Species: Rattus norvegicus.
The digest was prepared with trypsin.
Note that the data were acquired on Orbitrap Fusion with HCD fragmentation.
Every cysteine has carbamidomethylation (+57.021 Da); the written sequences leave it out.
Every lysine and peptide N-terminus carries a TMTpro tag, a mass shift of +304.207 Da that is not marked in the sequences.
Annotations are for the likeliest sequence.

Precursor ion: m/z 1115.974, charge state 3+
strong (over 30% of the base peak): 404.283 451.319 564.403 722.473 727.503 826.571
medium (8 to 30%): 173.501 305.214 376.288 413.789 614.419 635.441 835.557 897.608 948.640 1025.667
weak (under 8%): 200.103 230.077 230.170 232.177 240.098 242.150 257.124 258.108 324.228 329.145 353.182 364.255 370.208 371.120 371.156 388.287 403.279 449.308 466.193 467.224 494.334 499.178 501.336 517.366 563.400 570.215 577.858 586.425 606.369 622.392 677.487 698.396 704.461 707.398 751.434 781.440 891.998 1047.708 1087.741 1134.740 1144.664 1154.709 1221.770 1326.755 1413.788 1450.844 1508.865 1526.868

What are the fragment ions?
| m/z | ion |
|---|---|
| 451.319 | y1 |
| 564.403 | y2 |
| 635.441 | y3 |
| 722.473 | y4 |
| 835.557 | y5 |
| 948.640 | y6 |
| 1047.708 | y7 |
| 1134.740 | y8 |
| 1221.770 | y9 |
| 1450.844 | y11 |
| 404.283 | b1 |
| 501.336 | b2 |
| 614.419 | b3 |
| 727.503 | b4 |
| 826.571 | b5 |
| 897.608 | b6 |
| 1025.667 | b7 |
| 1154.709 | b8 |
| 1326.755 | b10 |
| 1413.788 | b11 |
| 1526.868 | b12 |
| 704.461 | y4-18 |
| 1508.865 | b12-18 |
| 376.288 | a1 |
| 586.425 | a3 |
| 200.103 | int. AQ |
| 230.077 | int. ND |
| 240.098 | int. QE-18 |
| 242.150 | int. LQ |
| 257.124 | int. QQ |
| 258.108 | int. QE |
| 324.228 | int. PIL |
| 329.145 | int. AQE |
| 370.208 | int. LQQ |
| 494.334 | int. PILVA |
| 622.392 | int. PILVAQ |
| 305.214 | intact tag |

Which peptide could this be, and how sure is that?
1. VPILVAQEGDSLQQLNDSSVIISALK (prob. 99%)